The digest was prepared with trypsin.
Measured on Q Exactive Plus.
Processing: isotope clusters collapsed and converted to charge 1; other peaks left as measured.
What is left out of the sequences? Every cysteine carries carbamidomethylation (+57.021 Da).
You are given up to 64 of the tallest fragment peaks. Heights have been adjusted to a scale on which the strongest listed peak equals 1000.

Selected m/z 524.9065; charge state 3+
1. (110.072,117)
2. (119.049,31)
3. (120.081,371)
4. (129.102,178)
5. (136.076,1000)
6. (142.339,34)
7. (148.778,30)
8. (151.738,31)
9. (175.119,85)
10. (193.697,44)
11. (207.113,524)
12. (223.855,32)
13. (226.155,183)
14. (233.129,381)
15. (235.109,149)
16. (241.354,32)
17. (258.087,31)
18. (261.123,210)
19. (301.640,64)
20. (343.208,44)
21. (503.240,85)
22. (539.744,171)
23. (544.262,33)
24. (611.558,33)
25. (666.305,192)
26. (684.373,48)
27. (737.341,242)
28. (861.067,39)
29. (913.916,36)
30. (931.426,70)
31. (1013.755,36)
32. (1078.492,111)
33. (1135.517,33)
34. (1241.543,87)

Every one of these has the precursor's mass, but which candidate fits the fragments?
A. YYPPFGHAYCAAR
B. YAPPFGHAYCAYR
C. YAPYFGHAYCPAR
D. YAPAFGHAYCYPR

C, namely YAPYFGHAYCPAR. How many b and y ions match? 1 for A, 3 for B, 10 for C and 3 for D.

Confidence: 99%
Fragment ions: 175.119 (y1+), 343.208 (y3+), 503.240 (y4+), 666.305 (y5+), 737.341 (y6+), 931.426 (y8+), 1078.492 (y9+), 539.744 (y9++), 1241.543 (y10+), 235.109 (b2+), 207.113 (a2+), 233.129 (int. PY-CO), 261.123 (int. PY), 110.072 (imm H), 120.081 (imm F), 136.076 (imm Y)